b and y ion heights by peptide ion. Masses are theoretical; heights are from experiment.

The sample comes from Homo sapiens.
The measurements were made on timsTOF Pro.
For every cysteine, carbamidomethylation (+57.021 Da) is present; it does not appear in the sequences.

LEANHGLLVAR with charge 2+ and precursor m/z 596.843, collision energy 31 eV
243.134 : 11 = b2
246.156 : 5 = y2
314.171 : 42 = b3
345.224 : 24 = y3
428.214 : 22 = b4
458.309 : 35 = y4
565.273 : 21 = b5
571.393 : 40 = y5
622.294 : 11 = b6
628.414 : 100 = y6
735.378 : 18 = b7
765.473 : 87 = y7
848.462 : 12 = b8
879.516 : 13 = y8
947.531 : 9 = b9
950.553 : 26 = y9
1018.568 : 17 = b10
1079.596 : 4 = y10

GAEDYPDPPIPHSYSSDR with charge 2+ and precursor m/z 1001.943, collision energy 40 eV
373.135 : 69 = b4
633.251 : 20 = b6
748.278 : 73 = b7
948.417 : 55 = y8
1055.468 : 100 = b10
1255.607 : 69 = y11
1467.686 : 20 = y13

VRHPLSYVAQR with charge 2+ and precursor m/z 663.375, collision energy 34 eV
374.215 : 25 = y3
393.236 : 100 = b3
473.283 : 37 = y4
603.373 : 21 = b5
952.536 : 33 = b8
1023.573 : 44 = b9
1070.574 : 50 = y9

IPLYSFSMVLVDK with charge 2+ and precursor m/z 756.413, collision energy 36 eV
211.144 : 49 = b2
262.140 : 25 = y2
324.228 : 40 = b3
361.208 : 58 = y3
474.292 : 69 = y4
487.292 : 72 = b4
574.324 : 25 = b5
791.433 : 100 = y7
938.502 : 39 = y8
1025.534 : 35 = y9
1151.617 : 12 = b10
1188.597 : 54 = y10
1301.681 : 25 = y11
1398.734 : 13 = y12

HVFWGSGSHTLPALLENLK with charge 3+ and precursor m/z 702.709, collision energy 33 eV
237.135 : 37 = b2
384.203 : 51 = b3
449.274 : 64 = y8^2+
548.752 : 100 = b10^2+
605.294 : 27 = b11^2+
616.366 : 9 = y5
653.820 : 43 = b12^2+
897.540 : 9 = y8
935.497 : 75 = y17^2+
980.507 : 35 = b18^2+
1111.672 : 28 = y10
1248.731 : 46 = y11

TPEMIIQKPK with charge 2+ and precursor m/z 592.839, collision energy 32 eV
244.166 : 26 = y2
328.150 : 25 = b3
372.261 : 100 = y3
459.191 : 32 = b4
500.319 : 54 = y4
572.275 : 58 = b5
613.403 : 76 = y5
726.487 : 47 = y6
813.417 : 21 = b7
857.528 : 75 = y7
986.570 : 8 = y8
1083.623 : 40 = y9